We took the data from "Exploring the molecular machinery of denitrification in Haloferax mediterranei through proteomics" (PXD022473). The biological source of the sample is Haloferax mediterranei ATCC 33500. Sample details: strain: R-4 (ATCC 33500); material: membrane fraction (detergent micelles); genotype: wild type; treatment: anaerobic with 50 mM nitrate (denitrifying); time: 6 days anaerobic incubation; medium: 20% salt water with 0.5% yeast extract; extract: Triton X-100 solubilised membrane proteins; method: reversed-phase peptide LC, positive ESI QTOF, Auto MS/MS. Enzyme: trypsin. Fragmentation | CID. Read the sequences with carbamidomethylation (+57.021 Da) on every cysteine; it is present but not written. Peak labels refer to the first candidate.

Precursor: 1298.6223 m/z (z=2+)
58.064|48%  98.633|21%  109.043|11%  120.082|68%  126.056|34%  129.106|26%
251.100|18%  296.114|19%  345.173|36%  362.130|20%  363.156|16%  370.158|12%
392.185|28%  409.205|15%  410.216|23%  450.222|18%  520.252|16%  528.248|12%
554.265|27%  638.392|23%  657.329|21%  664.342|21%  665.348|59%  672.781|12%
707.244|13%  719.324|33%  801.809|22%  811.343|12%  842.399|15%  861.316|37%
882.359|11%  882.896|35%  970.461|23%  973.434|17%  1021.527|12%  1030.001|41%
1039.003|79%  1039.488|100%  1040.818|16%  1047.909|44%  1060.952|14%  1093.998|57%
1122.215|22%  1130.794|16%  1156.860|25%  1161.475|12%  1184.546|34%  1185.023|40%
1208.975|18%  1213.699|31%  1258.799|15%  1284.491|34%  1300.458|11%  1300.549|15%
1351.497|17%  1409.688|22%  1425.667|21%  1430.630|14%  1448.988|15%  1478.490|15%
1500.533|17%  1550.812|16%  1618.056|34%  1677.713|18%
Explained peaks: y4+ (450.222), y6+ (664.342), y21++ (1039.003), y23++ (1184.546), b3+ (392.185), b8+ (842.399), b9+ (973.434), y3-H2O+ (345.173), y21-H2O++ (1030.001), y22-H2O++ (1093.998)
Proposed peptide: IDYQPPGAMGAASAMDKDITLSESK [high]
Modifications: none
Precursor mass error: +4.0 ppm
Share of listed intensity explained: 21%
Bonds covered: 7 of 24
Protein's organism: Haloferax mediterranei
Neutral mass: 2595.230 Da
Residues the ladder does not order: I1-D2, P5-A8, G10-I19, T20-L21, S22-K25